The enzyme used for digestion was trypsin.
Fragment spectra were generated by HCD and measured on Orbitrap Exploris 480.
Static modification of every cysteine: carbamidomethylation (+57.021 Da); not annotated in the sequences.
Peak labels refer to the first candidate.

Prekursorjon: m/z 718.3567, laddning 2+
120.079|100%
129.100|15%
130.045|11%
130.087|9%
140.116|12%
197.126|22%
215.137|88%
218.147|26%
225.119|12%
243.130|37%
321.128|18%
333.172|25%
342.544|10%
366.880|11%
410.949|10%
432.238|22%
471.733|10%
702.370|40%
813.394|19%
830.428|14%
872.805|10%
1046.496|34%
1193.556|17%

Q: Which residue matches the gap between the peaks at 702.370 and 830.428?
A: That is a gap of 128.058, so it matches glutamine (Q) (residue mass 128.059).

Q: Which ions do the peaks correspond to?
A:
y2: 218.147
y3: 333.172
y4: 432.238
y7: 702.370
y8: 830.428
y10: 1046.496
y11: 1193.556
b2: 243.130
y1-18: 129.100
y1-17: 130.087
y8-17: 813.394
b2-18: 225.119
a2: 215.137
F immonium: 120.079

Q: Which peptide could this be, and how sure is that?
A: ELFSEQGNVVDAK, probability 99%